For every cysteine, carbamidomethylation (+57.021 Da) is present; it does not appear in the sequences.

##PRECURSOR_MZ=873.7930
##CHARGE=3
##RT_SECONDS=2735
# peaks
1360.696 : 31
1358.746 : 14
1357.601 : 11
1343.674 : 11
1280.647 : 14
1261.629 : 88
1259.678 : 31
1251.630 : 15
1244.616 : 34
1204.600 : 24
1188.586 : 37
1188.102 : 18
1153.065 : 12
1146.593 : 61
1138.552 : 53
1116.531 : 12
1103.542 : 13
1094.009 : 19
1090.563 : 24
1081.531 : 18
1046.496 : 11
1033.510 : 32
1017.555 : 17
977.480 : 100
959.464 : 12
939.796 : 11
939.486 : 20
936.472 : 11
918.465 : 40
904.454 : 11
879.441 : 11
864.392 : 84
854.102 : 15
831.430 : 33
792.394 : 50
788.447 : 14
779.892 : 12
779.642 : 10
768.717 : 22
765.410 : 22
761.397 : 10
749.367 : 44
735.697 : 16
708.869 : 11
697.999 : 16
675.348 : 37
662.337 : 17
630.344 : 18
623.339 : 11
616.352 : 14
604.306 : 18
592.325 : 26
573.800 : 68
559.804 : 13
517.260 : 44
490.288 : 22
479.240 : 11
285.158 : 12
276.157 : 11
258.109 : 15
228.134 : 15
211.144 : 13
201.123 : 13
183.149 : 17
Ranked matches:
1. LPPHFPVTQELVGNLLDSGDTLEK: secure
Modified residues: none | Molecular formula: C118H187N29O38 | Calculated mass: 2618.3592 Da | Precursor error: -0.8 ppm | Matched intensity: 53% | Protein match: Uncharacterized protein (PMEA_00029146, A0AAU9W1E8) | Residues the ladder does not order: L1-P2, P3-F5, P6-V7, T8-Q9, G19-D20, T21-L22, E23-K24
Fragment ions: y9 = 977.480, y12 = 1261.629, y8 = 864.392, b10 2+ = 573.800, b10 = 1146.593, y7 = 749.367, y13 = 1360.696, b11 = 1259.678, b5 = 592.325, y11 = 1204.600, y10 = 1090.563, b14 2+ = 765.410, y4 = 490.288, b11 2+ = 630.344, b9 = 1017.555, a2 = 183.149, y6 = 662.337, NL internal = 228.134, QE internal = 258.109, b12 = 1358.746, b7 = 788.447, VT internal = 201.123, b2 = 211.144, y9-H2O = 959.464, GNL internal = 285.158, y13-NH3 = 1343.674, y2 = 276.157, PPHF internal = 479.240

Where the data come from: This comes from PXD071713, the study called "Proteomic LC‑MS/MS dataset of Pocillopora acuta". The sample analysed here came from Pocillopora acuta. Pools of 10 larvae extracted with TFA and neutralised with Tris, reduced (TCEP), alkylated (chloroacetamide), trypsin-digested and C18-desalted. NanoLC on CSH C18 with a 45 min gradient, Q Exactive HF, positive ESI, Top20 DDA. Experimental condition: material: whole larvae (pool of 10); time: planula larva. The enzyme used for digestion was trypsin. Peptides were fragmented with HCD and the spectra were recorded on Q Exactive HF.